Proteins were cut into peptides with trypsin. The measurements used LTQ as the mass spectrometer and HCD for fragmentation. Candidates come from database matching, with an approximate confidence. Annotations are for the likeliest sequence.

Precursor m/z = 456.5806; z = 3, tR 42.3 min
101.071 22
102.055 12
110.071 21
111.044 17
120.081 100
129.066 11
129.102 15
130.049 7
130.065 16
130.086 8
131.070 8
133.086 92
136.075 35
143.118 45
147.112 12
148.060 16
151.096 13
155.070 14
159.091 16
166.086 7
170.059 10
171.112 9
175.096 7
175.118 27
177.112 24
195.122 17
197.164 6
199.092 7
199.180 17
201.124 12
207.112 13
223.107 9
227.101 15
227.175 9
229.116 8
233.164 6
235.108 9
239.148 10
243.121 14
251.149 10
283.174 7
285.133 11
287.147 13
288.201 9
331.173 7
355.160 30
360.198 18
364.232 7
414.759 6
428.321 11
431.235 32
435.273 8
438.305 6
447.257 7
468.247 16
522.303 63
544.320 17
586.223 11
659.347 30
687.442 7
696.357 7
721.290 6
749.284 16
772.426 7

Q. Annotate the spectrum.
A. 175.118 = y1 +R, 360.198 = y3 +NA, 431.235 = y4 +A, 544.320 = y5 +L, 659.347 = y6 +D, 772.426 = y7 +L, 129.066 = b2 +GA, 355.160 = b4 +PE, 101.071 = a2, 102.055 = Imm-E

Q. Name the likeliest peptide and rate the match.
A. GAPEQILDLANAR
P(correct): 0.99

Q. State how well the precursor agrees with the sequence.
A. The computed m/z is 456.5808; the error is therefore -0.4 ppm.

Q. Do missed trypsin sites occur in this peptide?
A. None were missed.